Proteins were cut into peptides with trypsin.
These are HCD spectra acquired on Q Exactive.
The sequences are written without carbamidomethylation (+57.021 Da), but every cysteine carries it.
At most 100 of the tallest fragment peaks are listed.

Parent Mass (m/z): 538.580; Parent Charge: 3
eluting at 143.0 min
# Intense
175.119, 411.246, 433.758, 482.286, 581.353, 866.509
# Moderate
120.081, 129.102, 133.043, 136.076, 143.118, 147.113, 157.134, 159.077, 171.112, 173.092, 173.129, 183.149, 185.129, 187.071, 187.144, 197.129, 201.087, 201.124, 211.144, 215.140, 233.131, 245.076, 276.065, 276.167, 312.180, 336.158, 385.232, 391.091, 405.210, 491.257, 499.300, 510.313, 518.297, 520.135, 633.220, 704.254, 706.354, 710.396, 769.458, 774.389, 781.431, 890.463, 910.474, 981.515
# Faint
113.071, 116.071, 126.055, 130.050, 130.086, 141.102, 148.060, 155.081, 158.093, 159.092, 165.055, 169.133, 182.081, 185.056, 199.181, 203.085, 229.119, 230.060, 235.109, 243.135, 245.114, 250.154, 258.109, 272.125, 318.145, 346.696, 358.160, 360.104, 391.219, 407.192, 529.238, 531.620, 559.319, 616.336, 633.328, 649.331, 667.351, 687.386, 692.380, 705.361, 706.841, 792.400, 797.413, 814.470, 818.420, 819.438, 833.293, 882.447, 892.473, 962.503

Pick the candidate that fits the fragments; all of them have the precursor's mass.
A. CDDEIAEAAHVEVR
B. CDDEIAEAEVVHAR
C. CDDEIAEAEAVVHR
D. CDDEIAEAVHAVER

CDDEIAEAEAVVHR (C). Matched ions (b and y): 13 for A, 15 for B, 17 for C and 13 for D.

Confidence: very high, 99%
Fragment matches: 133.043 [a1]; 158.093 [y1-NH3]; 175.119 [y1]; 272.125 [int. AEA]; 276.065 [b2]; 312.180 [y2]; 346.696 [y6-H2O++]; 358.160 [int. DEI]; 360.104 [int. DDE]; 391.091 [b3]; 391.219 [y7++]; 411.246 [y3]; 491.257 [y9++]; 510.313 [y4]; 520.135 [b4]; 581.353 [y5]; 633.220 [b5]; 692.380 [y6-H2O]; 704.254 [b6]; 710.396 [y6]; 781.431 [y7]; 833.293 [b7]; 892.473 [y8-H2O]; 910.474 [y8]; 981.515 [y9]